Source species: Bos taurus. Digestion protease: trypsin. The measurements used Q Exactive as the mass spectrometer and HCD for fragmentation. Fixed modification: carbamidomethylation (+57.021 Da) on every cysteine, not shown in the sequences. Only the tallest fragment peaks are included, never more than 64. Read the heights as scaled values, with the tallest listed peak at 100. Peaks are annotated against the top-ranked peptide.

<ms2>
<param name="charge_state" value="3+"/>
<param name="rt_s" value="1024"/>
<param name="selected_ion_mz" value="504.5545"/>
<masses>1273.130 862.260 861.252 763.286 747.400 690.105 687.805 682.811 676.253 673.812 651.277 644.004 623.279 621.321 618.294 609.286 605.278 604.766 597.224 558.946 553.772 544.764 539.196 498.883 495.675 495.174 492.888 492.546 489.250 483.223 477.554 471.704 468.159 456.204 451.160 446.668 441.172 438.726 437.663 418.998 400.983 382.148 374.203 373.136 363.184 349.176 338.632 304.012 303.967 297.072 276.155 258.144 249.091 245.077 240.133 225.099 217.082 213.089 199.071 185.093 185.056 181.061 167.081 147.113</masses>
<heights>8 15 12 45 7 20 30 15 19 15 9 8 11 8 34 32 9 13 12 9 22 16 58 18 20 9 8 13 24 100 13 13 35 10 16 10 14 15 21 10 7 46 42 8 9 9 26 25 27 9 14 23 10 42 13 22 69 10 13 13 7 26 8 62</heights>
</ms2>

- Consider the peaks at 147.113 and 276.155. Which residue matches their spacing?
  The residue matching the gap of 129.042 is glutamate (E), residue mass 129.043.

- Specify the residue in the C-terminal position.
  K (lysine).

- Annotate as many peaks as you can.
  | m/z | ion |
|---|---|
| 147.113 | y1 |
| 213.089 | b2-CH4SO |
| 249.091 | a2 |
| 258.144 | y2-H2O |
| 276.155 | y2 |
| 363.184 | y3 |
| 374.203 | y6++ |
| 438.726 | y7++ |
| 483.223 | precursor-CH4SO+++ |
| 489.250 | y8++ |
| 498.883 | precursor-NH3+++ |
| 544.764 | y9-H2O++ |
| 553.772 | y9++ |
| 609.286 | y10-H2O++ |
| 618.294 | y10++ |
| 673.812 | y11-H2O++ |
| 682.811 | y11++ |
| 747.400 | y6 |

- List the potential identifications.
  M[+15.9949]EEETEVRESEK
Confidence in the match: 99%
Close rivals: nothing close

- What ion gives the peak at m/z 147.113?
  m/z 147.113 corresponds to y1, i.e. the last residue (K), charge 1+.

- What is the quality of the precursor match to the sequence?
  That is an error of -2.7 ppm, since the calculated m/z is 504.5558.